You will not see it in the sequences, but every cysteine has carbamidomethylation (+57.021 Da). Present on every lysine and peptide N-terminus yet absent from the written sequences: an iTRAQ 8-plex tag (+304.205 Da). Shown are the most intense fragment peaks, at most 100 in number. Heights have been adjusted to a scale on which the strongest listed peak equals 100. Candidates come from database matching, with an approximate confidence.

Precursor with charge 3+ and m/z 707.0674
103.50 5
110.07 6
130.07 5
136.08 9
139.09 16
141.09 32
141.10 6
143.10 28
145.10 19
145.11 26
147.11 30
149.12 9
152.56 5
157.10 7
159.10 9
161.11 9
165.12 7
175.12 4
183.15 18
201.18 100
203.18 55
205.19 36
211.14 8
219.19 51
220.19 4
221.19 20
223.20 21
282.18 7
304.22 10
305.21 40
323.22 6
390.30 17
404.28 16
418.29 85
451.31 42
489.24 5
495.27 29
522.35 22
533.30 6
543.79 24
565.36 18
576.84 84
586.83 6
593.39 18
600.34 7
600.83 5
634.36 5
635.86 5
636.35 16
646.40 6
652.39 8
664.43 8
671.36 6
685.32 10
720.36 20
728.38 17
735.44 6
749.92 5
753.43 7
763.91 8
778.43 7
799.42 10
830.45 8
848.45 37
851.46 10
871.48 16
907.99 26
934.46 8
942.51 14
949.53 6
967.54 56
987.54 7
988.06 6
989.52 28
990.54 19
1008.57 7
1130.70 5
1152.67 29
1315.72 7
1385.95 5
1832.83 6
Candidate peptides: no peptide assigned
Observed mass: 2118.180 Da

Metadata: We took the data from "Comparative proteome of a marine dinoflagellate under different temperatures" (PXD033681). Organism(s): Prorocentrum donghaiense. Sample details: material: cells; medium: K medium in filtered seawater (30 psu); itraq mix: 19, 22, 25 and 28 °C, two biological replicates each. Enzymatic digestion was performed using trypsin. Instrument and fragmentation method: Q Exactive, HCD.